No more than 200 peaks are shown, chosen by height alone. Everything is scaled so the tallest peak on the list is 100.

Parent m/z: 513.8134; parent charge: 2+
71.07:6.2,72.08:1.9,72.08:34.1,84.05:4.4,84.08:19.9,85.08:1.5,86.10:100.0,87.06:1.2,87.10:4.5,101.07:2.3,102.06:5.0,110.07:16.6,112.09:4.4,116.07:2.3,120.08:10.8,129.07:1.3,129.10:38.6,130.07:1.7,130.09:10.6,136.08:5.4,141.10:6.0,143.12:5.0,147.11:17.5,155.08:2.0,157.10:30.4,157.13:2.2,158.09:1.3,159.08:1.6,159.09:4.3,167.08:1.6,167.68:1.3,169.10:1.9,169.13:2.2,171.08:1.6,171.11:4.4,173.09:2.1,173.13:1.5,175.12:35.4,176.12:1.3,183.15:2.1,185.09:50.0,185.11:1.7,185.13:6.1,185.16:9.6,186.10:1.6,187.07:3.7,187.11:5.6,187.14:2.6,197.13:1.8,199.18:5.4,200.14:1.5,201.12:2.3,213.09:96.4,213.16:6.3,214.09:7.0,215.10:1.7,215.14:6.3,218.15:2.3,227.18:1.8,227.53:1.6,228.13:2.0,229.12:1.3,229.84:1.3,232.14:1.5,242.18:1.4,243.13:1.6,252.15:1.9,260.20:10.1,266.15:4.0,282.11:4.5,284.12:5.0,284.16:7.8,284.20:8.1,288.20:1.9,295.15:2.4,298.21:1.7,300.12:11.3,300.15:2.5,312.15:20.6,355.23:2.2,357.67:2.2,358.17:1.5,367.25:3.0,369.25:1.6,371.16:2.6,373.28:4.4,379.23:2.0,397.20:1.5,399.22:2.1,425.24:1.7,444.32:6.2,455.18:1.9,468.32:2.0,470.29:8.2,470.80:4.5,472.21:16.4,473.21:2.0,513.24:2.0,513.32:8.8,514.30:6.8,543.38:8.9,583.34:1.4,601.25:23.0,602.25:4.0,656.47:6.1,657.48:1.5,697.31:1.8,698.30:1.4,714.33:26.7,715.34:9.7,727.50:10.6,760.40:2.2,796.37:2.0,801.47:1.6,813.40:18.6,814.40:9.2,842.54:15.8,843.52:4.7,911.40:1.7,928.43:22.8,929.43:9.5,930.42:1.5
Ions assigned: y1 +K 147.11, y2 +L 260.20, y3 +L 373.28, y4 +A 444.32, y5 +V 543.38, y6 +L 656.47, y7 +A 727.50, y8 +D 842.54, y9^2 +P 470.29, b2 +SP 185.09, b3 +D 300.12, b4 +A 371.16, y1-H2O 129.10, y1-NH3 130.09, b2-H2O 167.08, b3-H2O 282.11, a2 157.10, int PDA 284.12, int ALV 284.20, int ALL 298.21, int DAL 300.15, int ALVA 355.23, int DALV 399.22, V immonium 72.08, K-NH3 immonium 84.08, L/I immonium 86.10, K-NH3 immonium 13C 85.08, L/I immonium 13C 87.10, y9^2 13C 470.80
Candidate peptides:
1. SPDALVALLK (prob. 99%)
Molecular formula: C47H83N11O14 | Mass error: +0.1 ppm | Share of listed intensity explained: 44% | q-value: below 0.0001 | Measured neutral mass: 1025.612 Da

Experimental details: The material is from Myxococcus xanthus DK 1622. Recorded for this sample: strain: DK1622 derivative. Proteins were cut into peptides with trypsin. Instrument = Q Exactive.